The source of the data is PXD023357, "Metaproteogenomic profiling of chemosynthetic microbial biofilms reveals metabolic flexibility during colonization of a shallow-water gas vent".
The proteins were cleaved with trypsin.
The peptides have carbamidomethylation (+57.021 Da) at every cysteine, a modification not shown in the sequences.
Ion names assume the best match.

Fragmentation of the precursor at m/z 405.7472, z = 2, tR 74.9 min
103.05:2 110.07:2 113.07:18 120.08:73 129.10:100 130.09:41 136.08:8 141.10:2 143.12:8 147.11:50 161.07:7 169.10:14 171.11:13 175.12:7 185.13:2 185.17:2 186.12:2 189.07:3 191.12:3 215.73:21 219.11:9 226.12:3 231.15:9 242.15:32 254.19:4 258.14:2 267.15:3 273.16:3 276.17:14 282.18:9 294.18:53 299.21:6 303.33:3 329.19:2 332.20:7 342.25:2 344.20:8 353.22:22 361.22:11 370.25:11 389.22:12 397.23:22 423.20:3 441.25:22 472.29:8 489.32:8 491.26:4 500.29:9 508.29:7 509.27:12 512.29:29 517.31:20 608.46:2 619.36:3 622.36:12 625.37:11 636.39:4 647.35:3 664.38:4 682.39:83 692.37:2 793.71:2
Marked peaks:
mz,ion
147.11,y1 +K
294.18,y2 +F
441.25,y3 +F
512.29,y4 +A
625.37,y5 +I
682.39,y6 +G
186.12,b2 +KG
299.21,b3 +I
370.25,b4 +A
517.31,b5 +F
664.38,b6 +F
129.10,y1-H2O
130.09,y1-NH3
276.17,y2-H2O
169.10,b2-NH3
282.18,b3-NH3
353.22,b4-NH3
500.29,b5-NH3
647.35,b6-NH3
342.25,a4
489.32,a5
636.39,a6
397.23,p-NH3++
143.12,int(GI-CO)
171.11,int(GI)
185.13,int(IA)
191.12,int(AF-CO)
219.11,int(AF)
242.15,int(GIA)
332.20,int(IAF)
389.22,int(GIAF)
120.08,imm F
Candidate: KGIAFFK, probability 0.99
Formula: C41H63N9O8
Monoisotopic mass: 809.4800 Da
Precursor error: -0.1 ppm
Matched intensity: 80%
Cleavages seen: 6 of 6
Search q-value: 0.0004
Measured neutral mass: 809.480 Da
Order not shown by the fragments: none